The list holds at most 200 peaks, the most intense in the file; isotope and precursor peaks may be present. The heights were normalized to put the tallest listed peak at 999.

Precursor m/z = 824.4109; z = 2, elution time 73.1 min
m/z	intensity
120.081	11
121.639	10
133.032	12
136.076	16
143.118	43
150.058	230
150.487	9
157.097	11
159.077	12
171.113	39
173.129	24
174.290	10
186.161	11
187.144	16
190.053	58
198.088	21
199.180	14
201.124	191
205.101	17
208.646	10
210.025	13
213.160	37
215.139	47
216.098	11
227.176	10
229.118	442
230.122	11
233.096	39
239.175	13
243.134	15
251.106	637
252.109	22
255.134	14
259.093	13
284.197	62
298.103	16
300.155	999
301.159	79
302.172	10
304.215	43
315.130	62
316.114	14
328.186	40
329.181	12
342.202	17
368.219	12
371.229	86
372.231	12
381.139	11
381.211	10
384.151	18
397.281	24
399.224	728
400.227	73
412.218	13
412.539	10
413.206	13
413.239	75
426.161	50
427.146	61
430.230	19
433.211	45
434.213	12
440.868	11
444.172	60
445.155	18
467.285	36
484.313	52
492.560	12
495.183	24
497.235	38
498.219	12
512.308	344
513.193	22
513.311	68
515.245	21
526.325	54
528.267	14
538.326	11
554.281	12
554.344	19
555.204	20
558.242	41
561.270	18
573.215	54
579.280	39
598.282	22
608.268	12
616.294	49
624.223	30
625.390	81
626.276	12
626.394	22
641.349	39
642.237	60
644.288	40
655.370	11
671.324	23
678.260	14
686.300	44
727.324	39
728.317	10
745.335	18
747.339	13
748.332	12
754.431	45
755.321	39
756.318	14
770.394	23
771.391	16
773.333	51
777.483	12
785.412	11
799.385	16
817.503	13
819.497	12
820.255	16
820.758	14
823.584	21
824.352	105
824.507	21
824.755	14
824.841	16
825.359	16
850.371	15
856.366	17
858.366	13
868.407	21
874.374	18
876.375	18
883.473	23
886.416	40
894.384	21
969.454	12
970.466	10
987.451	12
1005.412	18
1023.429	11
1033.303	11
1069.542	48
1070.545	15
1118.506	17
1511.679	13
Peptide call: DLAVIIEEN(+0.98)AQSLTM 98%
Elemental formula: C70H118N16O27S
Intensity explained: 71%
Protein match: Dihydrolipoamide acetyltransferase component of pyruvate dehydrogenase complex (odhB, P74510)
Position in protein: 419-433
Protein's organism: Synechocystis sp.
Precursor neutral mass: 1646.807 Da
Matched peaks: 150.058 y1 +M, 251.106 y2 +T, 579.280 y5 +QSL, 894.384 y8 +EN(+0.98)A, 1023.429 y9 +E, 229.118 b2 +DL, 300.155 b3 +A, 399.224 b4 +V, 512.308 b5 +I, 625.390 b6 +I, 754.431 b7 +E, 883.473 b8 +E, 1069.542 b10 +N(+0.98)A, 233.096 y2-H2O, 433.211 y4-H2O, 561.270 y5-H2O, 747.339 y7-H2O, 876.375 y8-H2O, 1005.412 y9-H2O, 1118.506 y10-H2O, 381.211 b4-H2O, 201.124 a2, 371.229 a4, 484.313 a5, 143.118 int(AV-CO), 171.113 int(AV), 187.144 int(LT-CO), 198.088 int(QS-H2O), 199.180 int(II-CO), 213.160 int(VI), 215.139 int(LT), 216.098 int(QS), 227.176 int(II), 243.134 int(IE), 259.093 int(EE), 284.197 int(LAV), 298.103 int(EN(+0.98)A-H2O), 302.172 int(SLT), 315.130 int(N(+0.98)AQ), 316.114 int(EN(+0.98)A), 329.181 int(QSL), 397.281 int(LAVI), 430.230 int(QSLT), 444.172 int(EN(+0.98)AQ), 445.155 int(EEN(+0.98)A), 230.122 b2 isotope, 252.109 y2 isotope, 301.159 b3 isotope, 372.231 a4 isotope, 400.227 b4 isotope, 434.213 y4-H2O isotope, 513.311 b5 isotope, 626.394 b6 isotope, 1070.545 b10 isotope

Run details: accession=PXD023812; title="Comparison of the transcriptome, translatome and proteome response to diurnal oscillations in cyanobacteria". Sample: Synechocystis sp. PCC 6803 substr. GT-I. Recorded for this sample: strain: PCC 6803 substrain GT-I; material: cells; medium: BG-11; setting: turbidostat photobioreactor, artificial day-night light regime, 7% CO2. Enzymatic digestion was performed using trypsin. The mass spectrometer used was Q Exactive HF, with HCD as the fragmentation method.